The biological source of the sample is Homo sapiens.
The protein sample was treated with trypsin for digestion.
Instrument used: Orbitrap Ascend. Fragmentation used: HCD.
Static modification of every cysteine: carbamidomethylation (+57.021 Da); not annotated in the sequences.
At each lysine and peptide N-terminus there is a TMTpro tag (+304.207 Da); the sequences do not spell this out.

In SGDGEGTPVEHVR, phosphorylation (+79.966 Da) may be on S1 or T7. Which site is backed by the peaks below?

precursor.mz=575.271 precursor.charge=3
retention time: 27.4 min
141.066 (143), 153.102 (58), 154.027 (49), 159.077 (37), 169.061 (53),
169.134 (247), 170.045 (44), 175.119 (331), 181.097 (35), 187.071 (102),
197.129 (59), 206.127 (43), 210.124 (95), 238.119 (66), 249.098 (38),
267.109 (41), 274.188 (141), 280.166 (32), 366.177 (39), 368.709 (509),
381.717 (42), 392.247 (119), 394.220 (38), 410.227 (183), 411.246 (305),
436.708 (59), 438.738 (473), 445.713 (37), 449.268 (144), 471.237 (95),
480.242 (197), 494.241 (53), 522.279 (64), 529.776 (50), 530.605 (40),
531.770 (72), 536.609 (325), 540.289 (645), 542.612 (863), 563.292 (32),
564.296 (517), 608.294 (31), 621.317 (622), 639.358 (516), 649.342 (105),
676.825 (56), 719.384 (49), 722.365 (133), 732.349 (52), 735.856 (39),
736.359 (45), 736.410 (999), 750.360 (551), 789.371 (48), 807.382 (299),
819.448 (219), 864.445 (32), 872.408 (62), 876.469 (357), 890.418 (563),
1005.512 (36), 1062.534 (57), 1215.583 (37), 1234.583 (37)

Agreement with b3 at 564.296, b4 at 621.317 and b5 at 750.360 is found for T7 but not for S1. The modification is assigned to T7: SGDGEGT(+79.97)PVEHVR.

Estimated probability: 99%
Peak annotations: 175.119 y1 | 274.188 y2 | 411.246 y3 | 206.127 y3²⁺ | 540.289 y4 | 639.358 y5 | 736.410 y6 | 368.709 y6²⁺ | 392.247 b1 | 449.268 b2 | 564.296 b3 | 621.317 b4 | 750.360 b5 | 807.382 b6 | 394.220 y3-NH3 | 522.279 y4-H2O | 719.384 y6-NH3 | 819.448 y7-H3PO4 | 410.227 y7-H3PO4²⁺ | 876.469 y8-H3PO4 | 438.738 y8-H3PO4²⁺ | 1005.512 y9-H3PO4 | 1062.534 y10-H3PO4 | 531.770 y10-H3PO4²⁺ | 1234.583 y12-H3PO4 | 732.349 b5-H2O | 789.371 b6-H2O | 890.418 b7-H3PO4 | 1215.583 b10-H3PO4 | 676.825 b11-H3PO4²⁺ | 722.365 a5 | 542.612 p-H3PO4³⁺ | 159.077 internal GE-CO | 169.061 internal GE-H2O | 169.134 internal PV-CO | 187.071 internal GE | 197.129 internal PV | 249.098 internal EH-H2O | 267.109 internal EH | 366.177 internal VEH